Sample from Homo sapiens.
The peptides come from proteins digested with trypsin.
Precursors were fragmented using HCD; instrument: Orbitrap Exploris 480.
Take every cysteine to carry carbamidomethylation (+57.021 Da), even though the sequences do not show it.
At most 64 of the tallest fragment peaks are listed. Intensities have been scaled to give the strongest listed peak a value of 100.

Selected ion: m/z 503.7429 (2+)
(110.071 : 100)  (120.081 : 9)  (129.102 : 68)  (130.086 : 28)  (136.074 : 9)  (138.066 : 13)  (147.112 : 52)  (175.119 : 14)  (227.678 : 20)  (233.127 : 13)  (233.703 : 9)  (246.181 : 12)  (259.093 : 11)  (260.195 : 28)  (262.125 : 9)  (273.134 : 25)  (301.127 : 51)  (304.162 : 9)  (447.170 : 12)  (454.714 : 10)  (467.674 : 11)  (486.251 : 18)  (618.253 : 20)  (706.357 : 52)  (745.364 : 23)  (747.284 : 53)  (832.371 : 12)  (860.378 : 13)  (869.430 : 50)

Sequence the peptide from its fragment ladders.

Converting the precursor at m/z 503.7429 (2+) to neutral mass gives 1005.471 Da.

y ions in order from the C-terminus, measured from water plus a proton (19.018):
y1 147.112: +128.094 = K
y2 260.195: +113.083 = L/I
y 706.357: +446.162 = an open gap
y 869.430: +163.073 = Y
From the final y ion to the full peptide (MH+): 137.05 = H

b ladder (N-terminus first), start = proton (1.007):
b2 301.127: +300.120 = a gap consistent with H + Y, or N + W
b 618.253: +317.126 = a gap consistent with M + W
b 747.284: +129.031 = E
b 860.378: +113.094 = L/I
Step from the last b ion to MH+ less water: 128.09 = K

Sequence with mass gaps: HY[317.126]ELK. Leu and Ile weigh the same, so both are written L.

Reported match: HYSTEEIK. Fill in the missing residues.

STE accounts for the 317.126 gap (calc. 317.122).
Whole peptide: calculated 1005.477 Da, measured 1005.471.

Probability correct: 0.99
Annotation:
y1	147.112
y2	260.195
y6	706.357
y7	869.430
b2	301.127
b5	618.253
b6	747.284
b7	860.378
y1-H2O	129.102
y1-NH3	130.086
a2	273.134
internal EE	259.093
internal STEE	447.170
Imm-H	110.071
Imm-Y	136.074